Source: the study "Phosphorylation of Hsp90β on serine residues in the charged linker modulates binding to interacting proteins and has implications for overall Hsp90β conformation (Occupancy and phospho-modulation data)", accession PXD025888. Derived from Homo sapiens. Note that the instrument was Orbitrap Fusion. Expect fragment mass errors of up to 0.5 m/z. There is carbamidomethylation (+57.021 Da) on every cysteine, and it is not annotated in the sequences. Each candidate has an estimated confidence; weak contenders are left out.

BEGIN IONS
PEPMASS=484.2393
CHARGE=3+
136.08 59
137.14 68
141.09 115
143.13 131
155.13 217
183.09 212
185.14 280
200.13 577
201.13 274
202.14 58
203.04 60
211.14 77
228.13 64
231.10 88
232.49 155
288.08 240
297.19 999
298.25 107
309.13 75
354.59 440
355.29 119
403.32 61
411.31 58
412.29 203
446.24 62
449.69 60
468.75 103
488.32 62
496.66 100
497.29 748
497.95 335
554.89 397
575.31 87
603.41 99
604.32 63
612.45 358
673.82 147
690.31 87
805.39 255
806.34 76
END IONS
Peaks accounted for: 185.14 y1, 297.19 y4^2+, 354.59 y5^2+, 412.29 y6^2+, 468.75 y7^2+, 497.29 y8^2+, 554.89 y9^2+, 612.45 y10^2+, 228.13 b2, 575.31 y4-H2O, 690.31 y5-H2O, 805.39 y6-H2O, 403.32 y6-H2O^2+, 488.32 y8-H2O^2+, 603.41 y10-H2O^2+, 211.14 b2-NH3, 200.13 a2, 806.34 y6-H2O M+1
Ranked matches:
1) NLDDGIDDER(+10)LR(+10) (confidence 99%)
Formula: C45[13C]12H95N11[15N]8O24 | Mass error: -0.1 ppm | Matched intensity: 64% | Backbone bonds with an ion: 8 of 11 | Measured neutral mass: 1449.696 Da